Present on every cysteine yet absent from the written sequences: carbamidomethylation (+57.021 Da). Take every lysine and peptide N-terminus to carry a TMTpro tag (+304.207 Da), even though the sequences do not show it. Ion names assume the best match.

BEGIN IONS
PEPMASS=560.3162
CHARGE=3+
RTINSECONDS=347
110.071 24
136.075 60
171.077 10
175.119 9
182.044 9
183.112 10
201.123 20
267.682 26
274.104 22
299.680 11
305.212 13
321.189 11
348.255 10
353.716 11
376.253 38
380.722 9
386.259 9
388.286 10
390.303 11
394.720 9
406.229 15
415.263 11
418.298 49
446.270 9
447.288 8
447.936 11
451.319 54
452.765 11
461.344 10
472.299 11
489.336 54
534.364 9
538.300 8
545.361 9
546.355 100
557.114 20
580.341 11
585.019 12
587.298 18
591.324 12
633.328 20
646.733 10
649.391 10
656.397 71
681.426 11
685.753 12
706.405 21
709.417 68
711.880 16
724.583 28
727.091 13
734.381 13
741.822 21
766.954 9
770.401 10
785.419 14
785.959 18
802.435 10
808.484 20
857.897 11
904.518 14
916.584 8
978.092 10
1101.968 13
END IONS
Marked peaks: 451.319 (y1 +K), 299.680 (y2(2+) +M[Oxidation]), 770.401 (y4 +GD), 376.253 (b1 +A), 489.336 (b2 +L), 546.355 (b3 +G), 709.417 (b4 +Y), 808.484 (b5 +V), 580.341 (y2-H2O), 267.682 (y2-CH4SO(2+)), 706.405 (y4-CH4SO), 587.298 (y8-NH3(2+)), 348.255 (a1), 461.344 (a2), 681.426 (a4), 274.104 (internal TGD), 136.075 (imm. Y), 305.212 (tag ion)
Candidates:
1. ALGYVTGDM[Oxidation]K (almost certain, 99%)
Chemical formula: C62[13C]14H125N13[15N]4O22S
Intensity explained: 45%
Bond coverage: 8 of 9
Protein: Urea transporter 1 (SLC14A1, Q13336)
Residues: 34-43
Taxon: Homo sapiens
Precursor neutral mass: 1677.927 Da
Residues whose order the peaks leave open: G7-D8

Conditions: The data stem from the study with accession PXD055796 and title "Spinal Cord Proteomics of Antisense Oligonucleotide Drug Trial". The sample analysed here came from Homo sapiens. Sample conditions: run type: fraction series; material: spinal cord tissue; extract: high-pH reversed-phase peptide fraction; fraction: 06. Peptides were generated by digestion with trypsin. Fragmentation by HCD; spectra measured on Orbitrap Astral.